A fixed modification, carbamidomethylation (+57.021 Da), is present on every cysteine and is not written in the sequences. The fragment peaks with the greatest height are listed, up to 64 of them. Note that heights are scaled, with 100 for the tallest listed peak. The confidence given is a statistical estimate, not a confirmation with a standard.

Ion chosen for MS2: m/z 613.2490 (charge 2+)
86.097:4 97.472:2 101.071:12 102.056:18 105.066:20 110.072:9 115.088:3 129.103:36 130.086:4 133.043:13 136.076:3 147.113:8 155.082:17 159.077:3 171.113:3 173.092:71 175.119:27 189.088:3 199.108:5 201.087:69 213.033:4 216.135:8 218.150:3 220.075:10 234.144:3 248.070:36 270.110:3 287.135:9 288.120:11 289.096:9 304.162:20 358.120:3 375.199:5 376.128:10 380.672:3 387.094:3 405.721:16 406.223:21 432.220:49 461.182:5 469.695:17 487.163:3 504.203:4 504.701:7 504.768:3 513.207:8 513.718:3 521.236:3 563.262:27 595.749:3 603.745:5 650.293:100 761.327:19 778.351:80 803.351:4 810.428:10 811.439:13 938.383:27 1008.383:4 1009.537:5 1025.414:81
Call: AESCQSMGAER (prob. 99%)
Mods: only the fixed ones
Formula: C45H76N16O20S2
Calculated mass: 1224.4863 Da
Error: -2.3 ppm
Backbone bonds with an ion: 9 of 10
Observed mass: 1224.483 Da
Stretches of unproven order: A1-E2
Fragment assignments: y1+ 175.119, y2+ 304.162, y3+ 375.199, y4+ 432.220, y5+ 563.262, y6+ 650.293, y7+ 778.351, y8+ 938.383, y8++ 469.695, y9+ 1025.414, y9++ 513.207, b2+ 201.087, b3+ 288.120, y2-NH3+ 287.135, y7-NH3+ 761.327, y7-H2O++ 380.672, y8-NH3++ 461.182, y9-NH3+ 1008.383, y9-H2O++ 504.203, y9-NH3++ 504.701, b3-H2O+ 270.110, a2+ 173.092, int(SC-CO) 220.075, int(SC) 248.070, int(CQ) 289.096, int(SCQ-H2O) 358.120, int(SCQ) 376.128, immonium Q 101.071, immonium E 102.056, immonium C(cam) 133.043

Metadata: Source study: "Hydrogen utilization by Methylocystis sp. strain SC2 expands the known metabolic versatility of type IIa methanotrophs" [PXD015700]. Biological source: Methylocystis hydrogenophila. Sample conditions: strain: SC2; material: cells. Enzyme used for proteolysis: trypsin. Mass spectrometer: Q Exactive.